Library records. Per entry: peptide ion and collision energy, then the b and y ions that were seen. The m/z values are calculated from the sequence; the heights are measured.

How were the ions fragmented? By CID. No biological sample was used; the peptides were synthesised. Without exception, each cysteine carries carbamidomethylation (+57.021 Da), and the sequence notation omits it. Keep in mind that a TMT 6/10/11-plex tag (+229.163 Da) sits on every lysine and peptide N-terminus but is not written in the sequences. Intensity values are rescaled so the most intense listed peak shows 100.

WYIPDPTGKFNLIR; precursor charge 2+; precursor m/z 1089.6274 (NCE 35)
m/z 416.250 (13)(b1)  m/z 579.313 (29)(b2)
m/z 637.893 (20)(y9²⁺)  m/z 662.398 (2)(y5)
m/z 692.397 (34)(b3)  m/z 743.933 (6)(y11²⁺)
m/z 758.932 (2)(b9²⁺)  m/z 789.450 (1)(b4)
m/z 800.475 (2)(y12²⁺)  m/z 832.466 (1)(b10²⁺)
m/z 882.006 (3)(y13²⁺)  m/z 889.488 (1)(b11²⁺)
m/z 904.477 (67)(b5)  m/z 946.030 (3)(b12²⁺)
m/z 1001.529 (2)(b6)  m/z 1002.572 (6)(b13²⁺)
m/z 1019.656 (1)(y6)  m/z 1076.678 (2)(y7)
m/z 1274.778 (100)(y9)  m/z 1389.805 (2)(y10)
m/z 1486.858 (38)(y11)  m/z 1516.856 (1)(b9)
m/z 1599.942 (4)(y12)  m/z 1763.005 (4)(y13)

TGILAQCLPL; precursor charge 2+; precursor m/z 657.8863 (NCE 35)
m/z 229.155 (42)(y2)  m/z 342.239 (3)(y3)
m/z 501.323 (3)(b3)  m/z 502.269 (4)(y4)
m/z 614.407 (5)(b4)  m/z 630.328 (5)(y5)
m/z 685.445 (8)(b5)  m/z 701.365 (3)(y6)
m/z 813.503 (8)(b6)  m/z 814.449 (5)(y7)
m/z 973.534 (8)(b7)  m/z 1086.618 (100)(b8)

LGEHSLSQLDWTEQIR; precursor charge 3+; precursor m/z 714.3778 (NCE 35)
m/z 288.203 (8)(y2)  m/z 333.692 (13)(b4²⁺)
m/z 343.254 (5)(b1)  m/z 377.208 (31)(b5²⁺)
m/z 400.276 (3)(b2)  m/z 416.262 (10)(y3)
m/z 433.750 (17)(b6²⁺)  m/z 474.233 (1)(y7²⁺)
m/z 477.266 (22)(b7²⁺)  m/z 529.318 (21)(b3)
m/z 530.775 (4)(y8²⁺)  m/z 541.296 (39)(b8²⁺)
m/z 545.304 (17)(y4)  m/z 594.804 (3)(y9²⁺)
m/z 597.838 (45)(b9²⁺)  m/z 638.320 (7)(y10²⁺)
m/z 646.352 (43)(y5)  m/z 655.351 (100)(b10²⁺)
m/z 666.377 (18)(b4)  m/z 694.862 (17)(y11²⁺)
m/z 738.378 (5)(y12²⁺)  m/z 748.391 (18)(b11²⁺)
m/z 753.409 (8)(b5)  m/z 798.915 (11)(b12²⁺)
m/z 806.908 (3)(y13²⁺)  m/z 832.431 (43)(y6)
m/z 863.436 (12)(b13²⁺)  m/z 866.493 (9)(b6)
m/z 899.940 (13)(y15²⁺)  m/z 927.465 (22)(b14²⁺)
m/z 947.458 (69)(y7)  m/z 953.525 (6)(b7)
m/z 984.007 (15)(b15²⁺)  m/z 1060.542 (30)(y8)
m/z 1081.584 (2)(b8)  m/z 1188.601 (8)(y9)
m/z 1194.668 (1)(b9)  m/z 1275.633 (16)(y10)
m/z 1309.695 (2)(b10)  m/z 1388.717 (3)(y11)
m/z 1475.749 (1)(y12)

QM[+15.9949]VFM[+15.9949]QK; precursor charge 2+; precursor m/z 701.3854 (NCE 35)
m/z 358.229 (100)(b1)  m/z 376.276 (80)(y1)
m/z 504.334 (40)(y2)  m/z 505.264 (60)(b2)
m/z 604.333 (80)(b3)  m/z 651.370 (40)(y3)
m/z 751.401 (20)(b4)  m/z 798.438 (60)(y4)
m/z 897.507 (40)(y5)  m/z 898.436 (20)(b5)
m/z 1026.495 (20)(b6)  m/z 1044.542 (40)(y6)

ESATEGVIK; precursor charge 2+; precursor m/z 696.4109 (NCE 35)
m/z 359.213 (45)(b1)  m/z 376.276 (83)(y1)
m/z 387.750 (1)(y5²⁺)  m/z 438.274 (2)(y6²⁺)
m/z 446.245 (28)(b2)  m/z 473.792 (4)(y7²⁺)
m/z 489.360 (76)(y2)  m/z 517.282 (33)(b3)
m/z 588.428 (21)(y3)  m/z 618.330 (37)(b4)
m/z 645.450 (100)(y4)  m/z 747.372 (72)(b5)
m/z 774.492 (27)(y5)  m/z 804.394 (33)(b6)
m/z 875.540 (50)(y6)  m/z 903.462 (68)(b7)
m/z 946.577 (20)(y7)  m/z 1016.546 (55)(b8)
m/z 1033.609 (52)(y8)

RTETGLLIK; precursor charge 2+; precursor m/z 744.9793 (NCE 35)
m/z 358.268 (1)(y4²⁺)  m/z 359.208 (4)(b4²⁺)
m/z 376.276 (100)(y1)  m/z 386.271 (20)(b1)
m/z 386.778 (10)(y5²⁺)  m/z 444.261 (6)(b6²⁺)
m/z 487.319 (9)(b2)  m/z 489.360 (43)(y2)
m/z 500.803 (10)(b7²⁺)  m/z 557.345 (13)(b8²⁺)
m/z 602.444 (34)(y3)  m/z 616.362 (36)(b3)
m/z 715.528 (33)(y4)  m/z 717.409 (26)(b4)
m/z 772.549 (19)(y5)  m/z 774.431 (6)(b5)
m/z 873.597 (71)(y6)  m/z 887.515 (17)(b6)
m/z 1000.599 (41)(b7)  m/z 1002.640 (13)(y7)
m/z 1103.687 (46)(y8)  m/z 1113.683 (54)(b8)

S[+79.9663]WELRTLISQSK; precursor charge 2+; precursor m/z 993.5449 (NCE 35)
m/z 376.276 (23)(y1)  m/z 397.169 (4)(b1)
m/z 463.308 (10)(y2)  m/z 503.311 (2)(y7²⁺)
m/z 581.361 (1)(y8²⁺)  m/z 591.366 (5)(y3)
m/z 598.307 (3)(b7²⁺)  m/z 637.903 (10)(y9²⁺)
m/z 654.849 (1)(b8²⁺)  m/z 678.398 (29)(y4)
m/z 698.365 (4)(b9²⁺)  m/z 702.425 (3)(y10²⁺)
m/z 712.290 (8)(b3)  m/z 762.395 (2)(b10²⁺)
m/z 791.482 (15)(y5)  m/z 795.464 (32)(y11²⁺)
m/z 805.911 (100)(b11²⁺)  m/z 825.375 (7)(b4)
m/z 904.567 (15)(y6)  m/z 981.476 (3)(b5)
m/z 1005.614 (8)(y7)  m/z 1082.523 (1)(b6)
m/z 1161.715 (6)(y8)  m/z 1195.607 (5)(b7)
m/z 1274.799 (20)(y9)  m/z 1308.691 (12)(b8)
m/z 1395.724 (2)(b9)  m/z 1403.842 (8)(y10)
m/z 1523.782 (2)(b10)  m/z 1589.921 (11)(y11)
m/z 1610.814 (4)(b11)

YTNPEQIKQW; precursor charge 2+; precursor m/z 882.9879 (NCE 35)
m/z 393.234 (14)(b1)  m/z 466.282 (3)(y5²⁺)
m/z 494.281 (11)(b2)  m/z 579.329 (1)(y7²⁺)
m/z 608.324 (33)(b3)  m/z 686.875 (1)(y9²⁺)
m/z 690.414 (23)(y3)  m/z 705.377 (2)(b4)
m/z 716.914 (36)(b8²⁺)  m/z 780.943 (100)(b9²⁺)
m/z 803.498 (12)(y4)  m/z 834.419 (16)(b5)
m/z 931.556 (15)(y5)  m/z 962.478 (18)(b6)
m/z 1060.599 (5)(y6)  m/z 1075.562 (14)(b7)
m/z 1157.652 (54)(y7)  m/z 1271.695 (13)(y8)
m/z 1372.742 (21)(y9)  m/z 1432.820 (2)(b8)

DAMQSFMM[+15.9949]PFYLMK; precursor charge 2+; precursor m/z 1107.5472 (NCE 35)
m/z 345.197 (57)(b1)  m/z 376.276 (43)(y1)
m/z 416.234 (14)(b2)  m/z 507.316 (36)(y2)
m/z 547.275 (29)(b3)  m/z 587.814 (21)(y7²⁺)
m/z 620.400 (21)(y3)  m/z 675.333 (36)(b4)
m/z 762.365 (43)(b5)  m/z 783.464 (50)(y4)
m/z 909.434 (29)(b6)  m/z 930.532 (14)(y5)
m/z 935.452 (7)(y13²⁺)  m/z 1027.585 (100)(y6)
m/z 1187.510 (43)(b8)  m/z 1305.661 (14)(y8)
m/z 1431.631 (7)(b10)  m/z 1539.761 (29)(y10)
m/z 1667.820 (21)(y11)  m/z 1707.778 (7)(b12)
m/z 1798.860 (7)(y12)  m/z 1838.819 (21)(b13)
m/z 1869.897 (14)(y13)

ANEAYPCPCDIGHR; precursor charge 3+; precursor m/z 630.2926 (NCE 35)
m/z 241.645 (2)(y4²⁺)  m/z 301.207 (1)(b1)
m/z 312.178 (1)(y2)  m/z 369.199 (4)(y3)
m/z 379.174 (2)(y6²⁺)  m/z 415.250 (2)(b2)
m/z 427.701 (13)(y7²⁺)  m/z 482.283 (7)(y4)
m/z 507.716 (10)(y8²⁺)  m/z 544.293 (9)(b3)
m/z 556.242 (100)(y9²⁺)  m/z 597.310 (14)(y5)
m/z 615.330 (52)(b4)  m/z 673.292 (3)(y11²⁺)
m/z 737.814 (2)(y12²⁺)  m/z 757.341 (7)(y6)
m/z 778.393 (76)(b5)  m/z 794.835 (1)(y13²⁺)
m/z 854.394 (42)(y7)  m/z 857.879 (16)(b13²⁺)
m/z 875.446 (1)(b6)  m/z 1014.424 (5)(y8)
m/z 1035.477 (6)(b7)  m/z 1111.477 (19)(y9)